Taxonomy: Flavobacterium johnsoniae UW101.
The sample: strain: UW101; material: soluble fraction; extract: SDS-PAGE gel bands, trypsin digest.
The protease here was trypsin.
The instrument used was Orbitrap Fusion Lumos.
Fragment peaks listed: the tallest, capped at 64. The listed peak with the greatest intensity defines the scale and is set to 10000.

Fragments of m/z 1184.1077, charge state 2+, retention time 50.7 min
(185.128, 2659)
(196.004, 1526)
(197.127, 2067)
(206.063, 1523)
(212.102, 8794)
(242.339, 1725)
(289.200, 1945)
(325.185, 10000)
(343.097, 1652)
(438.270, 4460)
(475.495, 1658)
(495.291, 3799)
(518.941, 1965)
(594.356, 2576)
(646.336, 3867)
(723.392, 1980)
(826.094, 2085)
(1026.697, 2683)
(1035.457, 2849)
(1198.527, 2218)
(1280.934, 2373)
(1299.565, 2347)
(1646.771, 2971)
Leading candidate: IAVPNILSFLTYGNW[+31.9898]EQEIK
Probability correct: 40%
Close rivals: another sequence or form, probability 60%
Peak identities:
mz,ion
325.185,int(PNI)
438.270,int(PNIL)
646.336,y5
495.291,b5
1646.771,y13
1035.457,y8
185.128,b2
1299.565,y10
1198.527,y9